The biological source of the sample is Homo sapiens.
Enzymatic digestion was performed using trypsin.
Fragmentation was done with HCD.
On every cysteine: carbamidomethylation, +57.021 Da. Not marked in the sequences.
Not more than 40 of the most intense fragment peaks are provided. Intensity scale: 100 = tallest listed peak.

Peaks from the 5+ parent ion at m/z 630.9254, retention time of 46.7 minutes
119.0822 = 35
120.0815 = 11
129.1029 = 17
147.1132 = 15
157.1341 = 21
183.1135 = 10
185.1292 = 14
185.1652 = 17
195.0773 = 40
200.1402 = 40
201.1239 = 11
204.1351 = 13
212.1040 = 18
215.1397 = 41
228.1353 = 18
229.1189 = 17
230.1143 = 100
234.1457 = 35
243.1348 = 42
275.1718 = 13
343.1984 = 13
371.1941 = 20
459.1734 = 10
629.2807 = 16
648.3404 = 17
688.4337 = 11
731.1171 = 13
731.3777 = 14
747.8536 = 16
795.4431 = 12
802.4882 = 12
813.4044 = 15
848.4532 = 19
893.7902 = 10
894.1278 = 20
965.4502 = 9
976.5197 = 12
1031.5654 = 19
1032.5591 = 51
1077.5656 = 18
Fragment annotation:
- y1 +K, 147.1132
- y2 +S, 234.1457
- y8, 965.4502
- y12^2, 747.8536
- y20^3, 813.4044
- y22^3 +QL, 893.7902
- b2 +TQ, 230.1143
- b3 +L, 343.1984
- y1-H2O, 129.1029
- b2-H2O, 212.1040
- internal-QLE, 371.1941
- y22^3 iso1, 894.1278
Top hit: TQLEQLPEHIKEPIWETLSEEKEESK
Chance of being right: 90%
Modified residues: none
Molecular formula: C139H220N34O49
Calculated monoisotopic mass: 3149.5768 Da
Precursor mass error: +4.4 ppm
Share of listed intensity explained: 34%
Observed mass: 3149.591 Da